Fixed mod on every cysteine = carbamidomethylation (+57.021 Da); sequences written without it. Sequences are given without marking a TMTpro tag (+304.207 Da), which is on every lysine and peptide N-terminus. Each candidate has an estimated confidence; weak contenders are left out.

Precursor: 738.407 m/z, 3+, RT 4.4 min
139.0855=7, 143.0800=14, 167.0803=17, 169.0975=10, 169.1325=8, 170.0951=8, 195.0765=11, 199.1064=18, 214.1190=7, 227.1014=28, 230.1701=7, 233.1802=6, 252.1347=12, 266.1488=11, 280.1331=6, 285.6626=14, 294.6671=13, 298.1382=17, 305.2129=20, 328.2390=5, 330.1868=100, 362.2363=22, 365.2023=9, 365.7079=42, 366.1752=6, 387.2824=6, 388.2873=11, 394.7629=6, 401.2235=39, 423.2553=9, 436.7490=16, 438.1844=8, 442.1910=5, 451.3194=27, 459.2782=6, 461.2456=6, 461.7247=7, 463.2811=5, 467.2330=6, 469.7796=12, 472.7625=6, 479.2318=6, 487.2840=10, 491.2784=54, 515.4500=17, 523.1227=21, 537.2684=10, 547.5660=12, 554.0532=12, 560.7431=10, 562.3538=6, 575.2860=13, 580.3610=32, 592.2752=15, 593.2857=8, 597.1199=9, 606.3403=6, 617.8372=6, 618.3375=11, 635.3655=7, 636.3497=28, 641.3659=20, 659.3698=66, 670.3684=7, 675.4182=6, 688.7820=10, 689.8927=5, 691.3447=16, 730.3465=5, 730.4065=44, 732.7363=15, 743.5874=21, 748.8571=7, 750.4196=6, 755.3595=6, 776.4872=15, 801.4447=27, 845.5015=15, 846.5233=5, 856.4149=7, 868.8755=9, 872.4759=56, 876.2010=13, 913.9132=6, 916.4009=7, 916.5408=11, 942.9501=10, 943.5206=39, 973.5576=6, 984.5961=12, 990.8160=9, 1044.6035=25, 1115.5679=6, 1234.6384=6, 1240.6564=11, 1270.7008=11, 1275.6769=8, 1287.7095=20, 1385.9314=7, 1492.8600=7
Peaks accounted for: {"214.1190": "int(AAA)", "266.1488": "int(S[Dehydrated]PV)", "298.1382": "int(EPA)", "305.2129": "tag ion", "362.2363": "b1", "423.2553": "y5^2", "451.3194": "y1", "463.2811": "a2", "487.2840": "y7^2", "491.2784": "b2", "562.3538": "y2-18", "580.3610": "y2", "641.3659": "b4-18", "659.3698": "b4", "730.4065": "b5", "732.7363": "precursor-17^3", "776.4872": "y4", "801.4447": "b6", "845.5015": "y5", "872.4759": "b7", "916.5408": "y6", "943.5206": "b8", "973.5576": "y7", "1044.6035": "y8", "1240.6564": "b11", "1270.7008": "y10"}
Putative peptide: GEPAAAAAPEAGAS[Dehydrated]PVEK 0.90
Calculated mass: 2212.1985 Da
Share of listed intensity explained: 40%
Bonds covered: 14 of 17
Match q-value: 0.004
Protein match: Myristoylated alanine-rich C-kinase substrate (MARCKS, P29966)
Location: 88-105
Protein's organism: Homo sapiens
Observed mass: 2212.199 Da
Order not fixed by the main ion series: P3-A4, P9-E10, P15-V16

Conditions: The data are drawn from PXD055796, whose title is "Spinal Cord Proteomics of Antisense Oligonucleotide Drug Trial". The sample under study is from Homo sapiens. Enzymatic digestion was performed using trypsin. Fragment spectra were generated by HCD and measured on Orbitrap Astral.